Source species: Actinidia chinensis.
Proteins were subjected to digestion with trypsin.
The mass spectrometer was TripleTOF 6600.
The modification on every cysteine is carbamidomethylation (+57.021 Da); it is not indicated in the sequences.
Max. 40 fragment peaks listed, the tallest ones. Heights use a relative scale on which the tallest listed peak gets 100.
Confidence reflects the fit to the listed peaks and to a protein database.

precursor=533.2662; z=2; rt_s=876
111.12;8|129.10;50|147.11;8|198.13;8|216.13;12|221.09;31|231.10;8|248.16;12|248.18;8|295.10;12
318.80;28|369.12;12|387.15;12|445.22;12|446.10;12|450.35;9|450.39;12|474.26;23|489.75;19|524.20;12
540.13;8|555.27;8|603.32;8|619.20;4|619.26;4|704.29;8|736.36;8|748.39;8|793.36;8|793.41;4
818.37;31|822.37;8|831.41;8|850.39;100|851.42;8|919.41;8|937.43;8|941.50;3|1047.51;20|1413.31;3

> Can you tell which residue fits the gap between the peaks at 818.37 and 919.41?
Observed 101.04, residue mass 101.05, matched to threonine (T).

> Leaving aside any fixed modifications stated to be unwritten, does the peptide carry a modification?
Negative.

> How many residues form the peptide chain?
It contains 10 residues.

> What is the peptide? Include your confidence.
SKGGDFPETK
Assignment confidence: almost certain, 99%

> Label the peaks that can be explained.
y1+ 147.11
y2+ 248.16
y4+ 474.26
y6+ 736.36
y7+ 793.36
y8+ 850.39
y9++ 489.75
b2+ 216.13
b8+ 818.37
b9+ 919.41
y1-H2O+ 129.10
y5-H2O+ 603.32
b2-H2O+ 198.13

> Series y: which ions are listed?
y1, y2, y4, y6, y7, y8 and y9.

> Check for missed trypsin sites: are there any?
Missed sites: 1, after K2.